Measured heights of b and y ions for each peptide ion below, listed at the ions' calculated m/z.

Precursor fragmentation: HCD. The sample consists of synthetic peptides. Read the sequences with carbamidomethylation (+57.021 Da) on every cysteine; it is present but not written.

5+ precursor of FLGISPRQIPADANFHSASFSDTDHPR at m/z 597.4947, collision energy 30
175.1190 35 y1
205.1190 31 y3++
261.1598 85 b2
262.6324 8 y4++
272.1717 73 y2
313.1562 27 y5++
318.1812 38 b3
370.6697 4 y6++
409.2306 100 y3
414.1858 15 y7++
452.8691 19 y12+++
501.8919 15 y13+++
524.2576 38 y4
531.2360 15 y9++
539.9062 8 y14+++
563.5853 15 y15+++
601.9276 4 y16+++
610.2706 31 y11++
625.3052 58 y5
657.9575 54 y18+++
678.8000 58 y12++
740.3322 46 y6
809.3557 27 y14++
822.7230 31 y22+++
827.3642 54 y7
844.8742 23 y15++
851.7337 77 y23+++
902.3877 27 y16++
908.4355 23 y25+++
937.9062 31 y17++
974.4326 23 y8
986.4326 69 y18++
1061.4647 19 y9
1132.5018 15 y10
1219.5338 23 y11

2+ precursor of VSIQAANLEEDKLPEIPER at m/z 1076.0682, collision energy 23
175.1190 3 y1
401.2143 45 y3
499.2875 4 b5
514.2984 21 y4
570.3246 3 b6
684.3675 4 b7
740.3937 100 y6
797.4516 8 b8
853.4778 19 y7
862.4467 9 y15++
926.4942 12 b9
981.5728 20 y8
983.0180 8 y17++
1026.5341 5 y18++
1055.5367 11 b10
1096.5997 7 y9
1170.5637 8 b11
1225.6423 7 y10
1298.6587 12 b12
1354.6849 16 y11
1411.7427 58 b13
1467.7689 4 y12
1581.8119 9 y13
1637.8381 7 b15
1652.8490 7 y14
1723.8861 4 y15
1750.9221 18 b16
1977.0175 5 b18

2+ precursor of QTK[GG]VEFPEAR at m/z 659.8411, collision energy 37
175.1190 30 y1
230.1135 2 b2
246.1561 56 y2
375.1987 3 y3
472.2514 65 y4
545.2880 2 y8++
619.3198 73 y5
748.3624 100 y6
847.4308 82 y7
1089.5687 27 y8
1190.6165 4 y9

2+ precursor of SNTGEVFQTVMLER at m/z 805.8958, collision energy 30
175.1190 21 y1
202.0822 22 b2
303.1299 10 b3
304.1616 10 y2
360.1514 2 b4
417.2456 12 y3
489.1940 10 b5
548.2861 26 y4
588.2624 3 b6
647.3545 12 y5
748.4022 33 y6
876.4608 46 y7
1023.5292 100 y8
1122.5975 46 y9
1251.6401 11 y10
1308.6616 24 y11
1409.7094 9 y12

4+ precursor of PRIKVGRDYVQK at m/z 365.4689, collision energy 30
147.1128 37 y1
248.1737 34 b4++
254.1611 99 b2
269.8486 3 b7+++
275.1714 10 y2
297.7079 20 b5++
308.1909 38 b8+++
322.1785 3 y8+++
362.5453 32 b9+++
364.8769 3 y9+++
367.2452 13 b3
374.2398 5 y3
395.5681 15 b10+++
404.2692 4 b7++
433.2299 65 y7++
438.2543 8 b11+++
454.6053 16 y11+++
461.7827 98 b8++
482.7642 58 y8++
495.3402 44 b4
537.3031 5 y4
543.3143 100 b9++
546.8116 8 y9++
592.8486 58 b10++
652.3301 2 y5

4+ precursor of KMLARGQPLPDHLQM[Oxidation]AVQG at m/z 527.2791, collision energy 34
204.0979 21 y2
260.1427 2 b2
332.5321 2 b9+++
393.2262 18 b7++
441.7525 13 b8++
448.9117 9 b12+++
486.6064 11 b13+++
498.2946 19 b9++
529.2925 94 b14+++
578.3044 100 b15+++
578.6299 89 y16+++
601.9834 51 b16+++
604.3344 8 b11++
635.0062 2 b17+++
672.8639 13 b12++
729.4059 18 b13++
785.4451 5 b7
793.4352 7 b14++
866.9529 8 b15++
902.4715 12 b16++
995.5819 3 b9

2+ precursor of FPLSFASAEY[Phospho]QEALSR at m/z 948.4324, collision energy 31
175.1190 15 y1
245.1284 53 b2
262.1510 13 y2
358.2125 19 b3
375.2350 14 y3
445.2445 34 b4
446.2722 21 y4
575.3148 7 y5
663.3501 8 b6
703.3734 5 y6
874.8982 30 y15++
946.4030 27 y7
1075.4456 26 y8
1146.4827 49 y9
1233.5148 100 y10
1304.5519 80 y11
1451.6202 41 y12
1538.6522 53 y13
1651.7363 14 y14

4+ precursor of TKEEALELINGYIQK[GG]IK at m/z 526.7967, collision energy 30
147.1128 33 y1
230.1499 10 b2
260.1969 28 y2
280.1397 6 b5++
315.7003 5 y4++
336.6818 6 b6++
359.1925 3 b3
372.2423 9 y5++
401.2031 14 b7++
453.7740 4 y6++
457.7451 7 b8++
482.2847 16 y7++
488.2351 15 b4
502.3347 54 y3
539.3062 41 y8++
559.2722 91 b5
571.3086 7 b10++
595.8482 28 y9++
599.8193 17 b11++
630.3933 100 y4
652.3903 17 y10++
672.3563 57 b6
716.9116 11 y11++
743.4774 80 y5
801.3989 70 b7
906.5407 21 y6
914.4829 51 b8
963.5622 42 y7
1027.5670 8 b9
1077.6051 48 y8
1190.6892 4 y9
1198.6313 5 b11

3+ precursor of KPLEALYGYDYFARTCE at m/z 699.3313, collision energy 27
148.0604 92 y1
308.0911 18 y2
392.1763 20 y6++
409.1388 11 y3
473.7080 11 y7++
518.2791 10 b9++
539.3188 14 b5
565.2399 39 y4
575.7926 20 b10++
636.2770 99 y5
652.4028 37 b6
783.3454 100 y6
815.4662 37 b7
844.4276 17 b14++
872.4876 42 b8
946.4088 39 y7
974.9667 34 b16++
1035.5509 20 b9
1061.4357 30 y8
1150.5779 45 b10
1313.6412 10 b11

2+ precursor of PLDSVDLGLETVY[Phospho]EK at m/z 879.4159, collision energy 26
147.1128 5 y1
211.1441 22 b2
276.1554 5 y2
326.1711 44 b3
413.2031 21 b4
512.2715 14 b5
519.1851 44 y3
618.2535 11 y4
627.2985 36 b6
719.3011 28 y5
740.3825 20 b7
797.4039 4 b8
848.3438 24 y6
910.4880 12 b9
961.4278 20 y7
1018.4493 100 y8
1039.5306 14 b10
1131.5333 44 y9
1140.5782 6 b11
1246.5603 89 y10
1345.6287 6 y11
1432.6608 17 y12
1547.6876 33 y13